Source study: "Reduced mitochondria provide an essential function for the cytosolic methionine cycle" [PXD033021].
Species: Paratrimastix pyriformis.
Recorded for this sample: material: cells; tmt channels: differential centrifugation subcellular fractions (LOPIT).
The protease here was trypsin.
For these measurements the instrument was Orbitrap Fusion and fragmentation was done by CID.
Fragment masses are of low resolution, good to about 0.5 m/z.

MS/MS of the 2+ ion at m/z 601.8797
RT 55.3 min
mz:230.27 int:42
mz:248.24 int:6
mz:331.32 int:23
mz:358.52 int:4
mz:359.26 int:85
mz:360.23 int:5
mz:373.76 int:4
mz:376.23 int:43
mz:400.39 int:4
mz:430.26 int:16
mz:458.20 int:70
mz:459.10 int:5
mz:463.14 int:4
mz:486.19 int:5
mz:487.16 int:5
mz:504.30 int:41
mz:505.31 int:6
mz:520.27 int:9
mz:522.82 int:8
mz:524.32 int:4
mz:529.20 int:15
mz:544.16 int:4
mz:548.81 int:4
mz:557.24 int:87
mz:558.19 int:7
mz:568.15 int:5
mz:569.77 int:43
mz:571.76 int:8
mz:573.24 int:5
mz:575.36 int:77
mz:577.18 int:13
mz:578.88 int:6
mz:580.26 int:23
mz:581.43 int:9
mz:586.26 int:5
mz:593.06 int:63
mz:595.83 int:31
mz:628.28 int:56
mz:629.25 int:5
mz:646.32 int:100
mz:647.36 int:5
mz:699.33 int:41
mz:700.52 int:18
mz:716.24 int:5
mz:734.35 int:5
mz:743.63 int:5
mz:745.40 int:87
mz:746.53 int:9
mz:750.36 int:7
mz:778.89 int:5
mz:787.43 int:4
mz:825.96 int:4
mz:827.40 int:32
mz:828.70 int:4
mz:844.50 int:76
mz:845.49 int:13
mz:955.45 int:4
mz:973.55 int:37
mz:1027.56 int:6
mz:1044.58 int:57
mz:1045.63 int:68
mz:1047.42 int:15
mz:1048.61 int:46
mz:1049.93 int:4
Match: [TMT6plex]-EVVAAQK[TMT6plex]
Match probability: 99%
Could also be: -
Mods: a TMT 6/10/11-plex tag on the N-terminus and a TMT 6/10/11-plex tag on K7
Chemical formula: C48[13C]8H97N11[15N]2O15
Monoisotopic mass: 1201.7436 Da
Precursor error: +1.0 ppm
Share of listed intensity explained: 64%
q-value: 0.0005
Species: Paratrimastix pyriformis
Measured neutral mass: 1201.745 Da
Order not fixed by the main ion series: none
Peak identities: 359.26 b1; 360.23 b1 13C; 376.23 y1; 430.26 a2; 458.20 b2; 459.10 b2 13C; 486.19 y2-H2O; 487.16 y2-NH3; 504.30 y2; 505.31 y2 13C; 529.20 a3; 557.24 b3; 575.36 y3; 593.06 parent-H2O(2+); 628.28 b4; 646.32 y4; 647.36 y4 13C; 699.33 b5; 700.52 b5 13C; 745.40 y5; 746.53 y5 13C; 827.40 b6; 844.50 y6; 845.49 y6 13C